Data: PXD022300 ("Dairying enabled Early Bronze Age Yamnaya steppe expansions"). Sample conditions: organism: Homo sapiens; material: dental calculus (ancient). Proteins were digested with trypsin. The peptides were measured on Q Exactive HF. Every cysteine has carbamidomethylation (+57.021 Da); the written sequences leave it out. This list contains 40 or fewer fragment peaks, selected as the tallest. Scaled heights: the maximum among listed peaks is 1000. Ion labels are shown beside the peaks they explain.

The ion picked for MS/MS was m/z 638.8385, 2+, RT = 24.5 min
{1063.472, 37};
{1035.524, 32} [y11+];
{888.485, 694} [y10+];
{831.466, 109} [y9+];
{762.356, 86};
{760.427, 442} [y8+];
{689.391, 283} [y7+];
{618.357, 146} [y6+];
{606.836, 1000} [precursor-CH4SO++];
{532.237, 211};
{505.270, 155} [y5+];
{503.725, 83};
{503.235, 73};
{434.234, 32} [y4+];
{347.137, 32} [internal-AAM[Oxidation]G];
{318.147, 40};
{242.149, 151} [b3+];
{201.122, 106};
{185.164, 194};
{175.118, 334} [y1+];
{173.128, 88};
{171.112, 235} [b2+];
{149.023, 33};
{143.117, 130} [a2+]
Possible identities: {"VAAM[Oxidation]GAAALATGTR": "almost certain"}
Formula: C52H93N17O18S | Theoretical neutral mass: 1275.6605 Da | Error: +1.5 ppm | Bonds covered: 10 of 13 | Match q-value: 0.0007 | Observed mass: 1275.662 Da | Residues whose order the peaks leave open: V1-A2, T11-T13